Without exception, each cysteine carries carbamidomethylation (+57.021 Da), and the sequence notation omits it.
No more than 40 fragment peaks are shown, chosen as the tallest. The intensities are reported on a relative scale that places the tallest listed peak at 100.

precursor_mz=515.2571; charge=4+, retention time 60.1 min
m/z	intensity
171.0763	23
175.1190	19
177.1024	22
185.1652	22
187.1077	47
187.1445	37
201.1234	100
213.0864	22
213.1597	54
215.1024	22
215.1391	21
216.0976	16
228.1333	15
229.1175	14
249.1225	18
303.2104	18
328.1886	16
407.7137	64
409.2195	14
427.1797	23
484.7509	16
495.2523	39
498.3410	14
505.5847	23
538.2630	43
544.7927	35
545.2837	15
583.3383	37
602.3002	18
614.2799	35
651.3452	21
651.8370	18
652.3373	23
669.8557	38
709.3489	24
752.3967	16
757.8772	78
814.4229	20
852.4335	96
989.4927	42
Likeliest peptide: VDINTPDVDVHGPDWHLK picked at isotope +1 - fairly high
Modified residues: none | Share of listed intensity explained: 42% | Protein: Neuroblast differentiation-associated protein AHNAK (AHNAK, Q09666) | Precursor neutral mass: 2056.999 Da (M+1 peak)
Annotation: 187.11 is a2 | 215.10 is b2 | 328.19 is b3 | 495.25 is y8^2 | 505.58 is y13^3 | 544.79 is y9^2 | 583.34 is y4 | 602.30 is y10^2 | 651.84 is y11^2 | 652.34 is y11^2 isotope | 709.35 is y12^2 | 757.88 is y13^2 | 852.43 is y7 | 989.49 is y8

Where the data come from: The material is from Homo sapiens. The sample: material: lung tissue; clinical group: adjacent non-malignant lung tissue; method: nanoLC-MS/MS, Q Exactive Plus, data-dependent, label-free. Protein digestion was performed with trypsin. Fragmentation mode: HCD.